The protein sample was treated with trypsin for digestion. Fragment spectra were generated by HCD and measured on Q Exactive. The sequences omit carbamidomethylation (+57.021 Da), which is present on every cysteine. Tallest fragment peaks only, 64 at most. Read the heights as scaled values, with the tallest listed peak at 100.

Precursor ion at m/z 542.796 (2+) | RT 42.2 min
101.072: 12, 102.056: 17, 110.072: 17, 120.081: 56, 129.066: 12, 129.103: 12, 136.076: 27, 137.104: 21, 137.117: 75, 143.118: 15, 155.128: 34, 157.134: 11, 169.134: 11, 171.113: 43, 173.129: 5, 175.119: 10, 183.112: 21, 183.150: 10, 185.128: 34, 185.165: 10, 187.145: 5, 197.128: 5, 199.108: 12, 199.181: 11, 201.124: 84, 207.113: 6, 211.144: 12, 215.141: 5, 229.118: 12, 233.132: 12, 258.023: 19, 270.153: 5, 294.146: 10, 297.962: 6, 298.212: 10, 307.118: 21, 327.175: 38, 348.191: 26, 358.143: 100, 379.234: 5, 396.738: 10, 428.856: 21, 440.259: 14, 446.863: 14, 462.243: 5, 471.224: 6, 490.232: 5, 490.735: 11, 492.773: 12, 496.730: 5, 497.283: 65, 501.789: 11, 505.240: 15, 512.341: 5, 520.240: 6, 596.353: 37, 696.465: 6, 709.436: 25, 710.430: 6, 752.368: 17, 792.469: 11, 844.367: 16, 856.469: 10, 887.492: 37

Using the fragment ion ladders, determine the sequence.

In neutral form, the 2+ precursor at m/z 542.796 has a mass of 1083.577 Da.

y ladder (C-terminus first), start = water + proton (19.018):
y1 155.128: +136.110 = K(+8.01)
y2 270.153: +115.025 = D
y3 327.175: +57.022 = G
y4 440.259: +113.084 = L/I
y5 497.283: +57.024 = G
y6 596.353: +99.070 = V
y7 709.436: +113.083 = L/I
y8 856.469: +147.033 = M(+15.99)
Step from the final y ion to the whole peptide (MH+): 228.12 = a mass that would fit D + L/I, or E + V

That gives [gap 228.12]M[+15.9949]LVGLGDK[+8.0142]; these steps do not settle the rest. Any L could be I.

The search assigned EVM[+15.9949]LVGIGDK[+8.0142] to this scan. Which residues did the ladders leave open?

Gap 228.12 -> EV (228.111)
Its calculated mass is 1083.573 Da, and the precursor gives 1083.577.

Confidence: very strong, 99%
Marked peaks: 102.06 is a1 | 137.12 is y1-18 | 155.13 is y1 | 201.12 is a2 | 229.12 is b2 | 270.15 is y2 | 327.18 is y3 | 358.14 is b3-18 | 440.26 is y4 | 471.22 is b4-18 | 497.28 is y5 | 596.35 is y6 | 709.44 is y7 | 792.47 is y8-64 | 856.47 is y8